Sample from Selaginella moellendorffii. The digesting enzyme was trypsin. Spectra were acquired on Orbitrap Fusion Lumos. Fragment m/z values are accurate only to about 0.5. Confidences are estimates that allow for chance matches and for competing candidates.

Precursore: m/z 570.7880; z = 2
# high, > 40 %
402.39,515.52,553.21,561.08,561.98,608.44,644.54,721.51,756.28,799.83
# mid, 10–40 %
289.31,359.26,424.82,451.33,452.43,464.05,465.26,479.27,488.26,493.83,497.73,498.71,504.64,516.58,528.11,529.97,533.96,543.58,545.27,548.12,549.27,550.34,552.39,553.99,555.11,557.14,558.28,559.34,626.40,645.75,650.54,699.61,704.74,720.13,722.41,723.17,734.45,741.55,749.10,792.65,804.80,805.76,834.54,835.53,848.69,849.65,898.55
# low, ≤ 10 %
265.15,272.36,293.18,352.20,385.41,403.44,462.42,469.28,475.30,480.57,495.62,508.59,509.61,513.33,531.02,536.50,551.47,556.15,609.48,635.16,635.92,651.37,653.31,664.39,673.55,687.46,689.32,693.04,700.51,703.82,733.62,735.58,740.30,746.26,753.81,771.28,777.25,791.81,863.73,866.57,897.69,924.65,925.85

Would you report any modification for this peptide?
None to report.

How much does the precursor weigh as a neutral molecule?
It comes to 1139.561 Da, via (m/z − 1.00728) × 2.

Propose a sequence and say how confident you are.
{"EYGFELLNR": "99%"}

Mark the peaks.
289.31 (y2), 402.39 (y3), 515.52 (y4), 644.54 (y5), 848.69 (y7), 293.18 (b2), 626.40 (b5), 272.36 (y2-NH3), 721.51 (b6-H2O), 834.54 (b7-H2O), 561.98 (p-H2O++), 403.44 (y3 iso1), 516.58 (y4 iso1), 722.41 (b6-H2O iso1), 849.65 (y7 iso1)

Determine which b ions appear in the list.
b2 and b5.